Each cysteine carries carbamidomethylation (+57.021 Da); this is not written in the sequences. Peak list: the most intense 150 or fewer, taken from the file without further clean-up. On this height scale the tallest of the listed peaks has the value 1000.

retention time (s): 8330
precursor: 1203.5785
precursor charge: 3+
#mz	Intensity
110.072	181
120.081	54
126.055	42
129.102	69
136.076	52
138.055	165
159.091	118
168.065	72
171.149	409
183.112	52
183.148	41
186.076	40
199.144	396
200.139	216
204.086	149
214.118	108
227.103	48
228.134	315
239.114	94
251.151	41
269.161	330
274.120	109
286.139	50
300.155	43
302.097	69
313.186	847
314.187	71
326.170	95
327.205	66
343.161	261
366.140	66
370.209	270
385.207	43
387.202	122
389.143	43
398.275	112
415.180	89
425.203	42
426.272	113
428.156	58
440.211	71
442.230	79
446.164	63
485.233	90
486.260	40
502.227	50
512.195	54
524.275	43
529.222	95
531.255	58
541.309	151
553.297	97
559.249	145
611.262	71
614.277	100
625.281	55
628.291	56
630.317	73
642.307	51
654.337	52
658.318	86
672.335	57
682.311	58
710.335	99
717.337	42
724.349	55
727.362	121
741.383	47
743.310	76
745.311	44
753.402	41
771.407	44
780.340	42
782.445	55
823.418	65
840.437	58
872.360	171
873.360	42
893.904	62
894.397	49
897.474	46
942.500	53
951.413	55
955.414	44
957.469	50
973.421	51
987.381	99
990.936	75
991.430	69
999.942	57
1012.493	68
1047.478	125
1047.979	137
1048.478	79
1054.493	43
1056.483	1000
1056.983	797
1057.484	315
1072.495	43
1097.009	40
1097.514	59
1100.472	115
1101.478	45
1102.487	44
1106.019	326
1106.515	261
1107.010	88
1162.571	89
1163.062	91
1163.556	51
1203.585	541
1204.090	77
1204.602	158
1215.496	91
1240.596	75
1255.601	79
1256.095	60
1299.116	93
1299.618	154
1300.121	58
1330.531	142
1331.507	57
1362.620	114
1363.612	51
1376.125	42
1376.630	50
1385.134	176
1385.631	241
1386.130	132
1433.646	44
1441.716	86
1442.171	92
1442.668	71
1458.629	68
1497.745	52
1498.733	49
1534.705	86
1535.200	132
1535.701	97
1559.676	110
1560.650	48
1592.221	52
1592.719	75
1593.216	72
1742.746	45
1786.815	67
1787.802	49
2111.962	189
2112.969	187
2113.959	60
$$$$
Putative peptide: VVNLN[Deamidated]GELGDSWIVPLDNLTKDDLDEEEDTHL, 98%
Mods: deamidation on N5 | Molecular formula: C156H242N38O60 | Calculated mass: 3607.7053 Da | Share of listed intensity explained: 72% | Bond coverage: 26 of 31 | From protein: Podocalyxin (Podxl, Q9R0M4) | Location: 472-503 | Species: Mus musculus | Neutral mass: 3607.714 Da
Identified fragments: y2 (269.161) | y3 (370.209) | y4 (485.233) | y5 (614.277) | y6 (743.310) | y7 (872.360) | y8 (987.381) | y9 (1100.472) | y10 (1215.496) | y11 (1330.531) | y12 (1458.629) | y13 (1559.676) | y13^2+ (780.340) | y15 (1786.815) | y15^2+ (893.904) | y16^2+ (951.413) | y18 (2111.962) | y18^2+ (1056.483) | y19^2+ (1106.019) | y20^2+ (1162.571) | y21^2+ (1255.601) | y22^2+ (1299.116) | y24^2+ (1385.134) | y27^2+ (1534.705) | y28^2+ (1592.221) | b2 (199.144) | b3 (313.186) | b4 (426.272) | b7 (727.362) | b8 (840.437) | b9 (897.474) | b10 (1012.493) | b14 (1497.745) | y2-H2O (251.151) | y18-H2O^2+ (1047.478) | y19-H2O^2+ (1097.009) | y19-NH3^2+ (1097.514) | y24-H2O^2+ (1376.125) | b5-NH3 (524.275) | b7-NH3 (710.335) | b8-NH3 (823.418) | a2 (171.149) | a4 (398.275) | internal NL-CO (200.139) | internal VN (214.118) | internal NL (228.134) | internal TH (239.114) | internal SW (274.120) | internal LN[Deamidated]G (286.139) | internal GEL (300.155) | internal N[Deamidated]GE (302.097) | internal PLD (326.170) | internal VNL (327.205) | internal NLN[Deamidated] (343.161) | internal SWI (387.202) | internal DSW (389.143) | internal LN[Deamidated]GE (415.180) | internal PLDN (440.211) | internal VNLN[Deamidated] (442.230) | internal GDSW (446.164) | internal DSWI (502.227) | internal PLDNL (553.297) | H immonium (110.072) | W immonium (159.091) | b3 isotope (314.187) | y7 isotope (873.360) | y18-H2O^2+ isotope (1047.979) | y18-H2O^2+ 2nd isotope (1048.478) | y18^2+ isotope (1056.983) | y18^2+ 2nd isotope (1057.484) | y9 isotope (1101.478) | y9 2nd isotope (1102.487) | y19^2+ isotope (1106.515) | y19^2+ 2nd isotope (1107.010) | y21^2+ isotope (1256.095) | y22^2+ isotope (1299.618) | y22^2+ 2nd isotope (1300.121) | y24-H2O^2+ isotope (1376.630) | y24^2+ isotope (1385.631) | y24^2+ 2nd isotope (1386.130) | y27^2+ isotope (1535.200) | y27^2+ 2nd isotope (1535.701) | y28^2+ isotope (1592.719) | y28^2+ 2nd isotope (1593.216) | y18 isotope (2112.969) | y18 2nd isotope (2113.959)

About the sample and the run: Material from Mus musculus was analysed. Sample conditions: genotype: wild type; material: lung; extract: integral membrane fraction (carbonate-extracted); time: adult. Digestion protease: trypsin.